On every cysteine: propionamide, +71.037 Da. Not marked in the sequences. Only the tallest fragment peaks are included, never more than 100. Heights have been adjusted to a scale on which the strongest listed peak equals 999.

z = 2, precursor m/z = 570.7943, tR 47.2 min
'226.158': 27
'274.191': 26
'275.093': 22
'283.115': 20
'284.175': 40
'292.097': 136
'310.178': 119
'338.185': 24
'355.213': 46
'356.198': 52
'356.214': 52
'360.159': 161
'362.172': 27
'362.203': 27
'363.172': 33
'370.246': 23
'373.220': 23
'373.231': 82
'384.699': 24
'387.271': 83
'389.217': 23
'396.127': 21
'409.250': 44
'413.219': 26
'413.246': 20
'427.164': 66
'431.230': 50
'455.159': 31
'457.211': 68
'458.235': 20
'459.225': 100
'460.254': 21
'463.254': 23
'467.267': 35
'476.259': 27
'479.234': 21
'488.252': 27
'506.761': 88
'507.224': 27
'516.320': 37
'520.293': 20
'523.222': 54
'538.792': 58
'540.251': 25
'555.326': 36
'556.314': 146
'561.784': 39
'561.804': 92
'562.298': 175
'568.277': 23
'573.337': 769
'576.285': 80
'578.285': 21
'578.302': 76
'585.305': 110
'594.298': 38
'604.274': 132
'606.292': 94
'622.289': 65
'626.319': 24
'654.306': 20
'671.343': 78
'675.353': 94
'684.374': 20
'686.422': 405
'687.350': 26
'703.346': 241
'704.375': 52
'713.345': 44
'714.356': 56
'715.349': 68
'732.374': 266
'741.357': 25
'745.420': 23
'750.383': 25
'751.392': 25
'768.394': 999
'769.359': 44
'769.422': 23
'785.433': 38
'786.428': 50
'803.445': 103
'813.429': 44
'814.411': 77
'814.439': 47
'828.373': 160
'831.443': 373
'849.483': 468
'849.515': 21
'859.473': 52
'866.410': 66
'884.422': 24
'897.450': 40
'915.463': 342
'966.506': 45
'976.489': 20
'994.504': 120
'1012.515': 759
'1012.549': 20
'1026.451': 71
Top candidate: SGM(ox)YLGELVR (tentative); else SGM(ox)YLGEIVR (tentative)
Mass alone cannot separate the I and L versions.
Observed mass: 1139.574 Da
What each peak is (top candidate):
y2 274.191
b3 292.097
y3-NH3 370.246
y3 387.271
a4 427.164
b4 455.159
y4 516.320
precursor-CH4SO²⁺ 538.792
y5-H2O 555.326
y5-NH3 556.314
precursor-H2O²⁺ 561.784
y5 573.337
y6 686.422
y7 849.483

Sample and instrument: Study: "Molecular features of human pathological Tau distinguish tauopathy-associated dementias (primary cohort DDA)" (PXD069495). Sample: Homo sapiens. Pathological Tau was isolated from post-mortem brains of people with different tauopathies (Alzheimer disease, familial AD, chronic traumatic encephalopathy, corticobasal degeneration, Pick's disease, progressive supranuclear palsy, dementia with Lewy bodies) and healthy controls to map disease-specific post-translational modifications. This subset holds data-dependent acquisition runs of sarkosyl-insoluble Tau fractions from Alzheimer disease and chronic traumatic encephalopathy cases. Conditions of this sample: material: cerebral cortex; clinical group: Alzheimer disease; extract: sarkosyl-insoluble fraction. Digestion enzyme: trypsin. Acquisition was done on timsTOF Pro.